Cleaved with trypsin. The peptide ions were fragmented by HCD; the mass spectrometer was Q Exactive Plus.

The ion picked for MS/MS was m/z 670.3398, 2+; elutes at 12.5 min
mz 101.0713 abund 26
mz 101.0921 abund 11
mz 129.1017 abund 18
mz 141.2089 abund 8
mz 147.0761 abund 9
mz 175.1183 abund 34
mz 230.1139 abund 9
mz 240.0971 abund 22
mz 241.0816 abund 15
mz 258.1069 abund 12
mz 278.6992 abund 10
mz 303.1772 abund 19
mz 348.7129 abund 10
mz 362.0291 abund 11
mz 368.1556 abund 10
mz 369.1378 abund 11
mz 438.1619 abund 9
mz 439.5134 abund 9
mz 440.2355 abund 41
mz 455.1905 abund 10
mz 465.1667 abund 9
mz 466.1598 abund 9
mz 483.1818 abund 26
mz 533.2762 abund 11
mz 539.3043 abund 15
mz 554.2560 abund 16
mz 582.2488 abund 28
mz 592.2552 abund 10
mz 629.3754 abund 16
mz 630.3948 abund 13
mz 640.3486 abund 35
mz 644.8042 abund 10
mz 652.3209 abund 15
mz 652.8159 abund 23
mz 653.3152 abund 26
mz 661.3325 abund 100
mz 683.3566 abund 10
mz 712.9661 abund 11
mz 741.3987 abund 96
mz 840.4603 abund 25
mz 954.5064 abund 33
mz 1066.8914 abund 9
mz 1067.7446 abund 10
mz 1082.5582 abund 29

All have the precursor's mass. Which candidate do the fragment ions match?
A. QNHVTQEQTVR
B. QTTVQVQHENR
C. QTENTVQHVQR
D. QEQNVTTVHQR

Pick D, QEQNVTTVHQR.

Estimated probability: 99%
Ion assignments: 661.3325: precursor-H2O 2+, 741.3987: y6, 440.2355: y3, 640.3486: y5, 175.1183: y1, 954.5064: y8, 1082.5582: y9, 582.2488: b5-NH3, 483.1818: b4-NH3, 101.0713: a1, 840.4603: y7, 240.0971: b2-H2O, 303.1772: y2, 539.3043: y4, 241.0816: b2-NH3, 258.1069: b2, 369.1378: b3-NH3, 533.2762: y9-NH3 2+, 368.1556: b3-H2O, 230.1139: a2